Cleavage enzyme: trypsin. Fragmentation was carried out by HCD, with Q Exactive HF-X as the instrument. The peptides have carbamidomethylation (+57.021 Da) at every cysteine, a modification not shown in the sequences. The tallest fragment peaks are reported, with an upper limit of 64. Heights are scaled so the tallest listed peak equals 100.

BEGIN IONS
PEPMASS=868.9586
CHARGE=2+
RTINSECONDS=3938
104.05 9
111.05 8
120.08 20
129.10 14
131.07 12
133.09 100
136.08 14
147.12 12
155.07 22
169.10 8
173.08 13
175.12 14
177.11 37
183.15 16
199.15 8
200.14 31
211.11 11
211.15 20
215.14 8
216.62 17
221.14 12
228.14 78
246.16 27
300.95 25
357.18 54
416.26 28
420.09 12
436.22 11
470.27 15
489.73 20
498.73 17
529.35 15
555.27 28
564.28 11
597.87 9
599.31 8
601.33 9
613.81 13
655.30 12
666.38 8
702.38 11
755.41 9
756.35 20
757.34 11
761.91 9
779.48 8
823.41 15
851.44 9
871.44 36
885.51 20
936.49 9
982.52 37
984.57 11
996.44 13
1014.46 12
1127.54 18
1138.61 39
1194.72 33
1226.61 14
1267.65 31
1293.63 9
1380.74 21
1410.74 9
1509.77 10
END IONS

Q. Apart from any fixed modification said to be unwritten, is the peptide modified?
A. No reportable modification.

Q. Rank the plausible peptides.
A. {"NLEIEGVLLTMYDAR": "confident, 99%"}

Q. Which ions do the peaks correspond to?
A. {"175.12": "y1", "246.16": "y2", "655.30": "y5", "756.35": "y6", "982.52": "y8", "1138.61": "y10", "1267.65": "y11", "1380.74": "y12", "228.14": "b2", "357.18": "b3", "470.27": "b4", "599.31": "b5", "755.41": "b7", "211.11": "b2-NH3", "200.14": "a2", "104.05": "immonium M", "136.08": "immonium Y"}

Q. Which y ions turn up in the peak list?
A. y1, y2, y5, y6, y8, y10, y11 and y12.

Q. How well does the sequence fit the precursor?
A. theoretical_mz=868.9480; error=+12.2 ppm.

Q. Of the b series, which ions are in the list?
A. b2, b3, b4, b5 and b7.